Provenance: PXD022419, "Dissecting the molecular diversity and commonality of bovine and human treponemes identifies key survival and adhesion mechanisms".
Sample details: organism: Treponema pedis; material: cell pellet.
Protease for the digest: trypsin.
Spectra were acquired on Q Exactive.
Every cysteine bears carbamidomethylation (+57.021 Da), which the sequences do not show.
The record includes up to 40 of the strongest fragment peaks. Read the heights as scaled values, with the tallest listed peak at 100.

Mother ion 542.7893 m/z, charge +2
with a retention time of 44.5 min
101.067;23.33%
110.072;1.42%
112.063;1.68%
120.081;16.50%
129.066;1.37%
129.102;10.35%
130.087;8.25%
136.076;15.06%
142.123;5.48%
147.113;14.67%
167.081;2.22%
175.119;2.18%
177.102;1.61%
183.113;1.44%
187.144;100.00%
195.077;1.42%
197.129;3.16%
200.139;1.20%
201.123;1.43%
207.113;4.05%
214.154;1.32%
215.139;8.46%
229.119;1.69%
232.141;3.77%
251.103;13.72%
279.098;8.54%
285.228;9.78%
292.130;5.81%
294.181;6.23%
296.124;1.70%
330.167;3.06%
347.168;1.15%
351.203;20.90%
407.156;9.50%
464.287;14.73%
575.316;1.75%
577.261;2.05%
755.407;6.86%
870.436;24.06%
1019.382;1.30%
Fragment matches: y_1 (147.113), y_2 (294.181), y_3 (351.203), y_4 (464.287), y_6 (755.407), y_7 (870.436), b_2 (215.139), b_3 (330.167), y_1-18 (129.102), y_1-17 (130.087), y_5-17 (575.316), b_2-18 (197.129), a_2 (187.144), int LD-28 (201.123), int LD (229.119), int DY-28 (251.103), int DY (279.098), int YQ (292.130), int DYQ (407.156), imm F (120.081), imm Y (136.076)
Rank 1: TLDYQIGFK (99%)
PTMs: none
Formula: C51H77N11O15
Precursor mass error: +3.7 ppm
Intensity explained: 81%
Backbone bonds with an ion: 6 of 8
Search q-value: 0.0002
Precursor neutral mass: 1083.564 Da
Residues the ladder does not order: T1-L2, Y4-Q5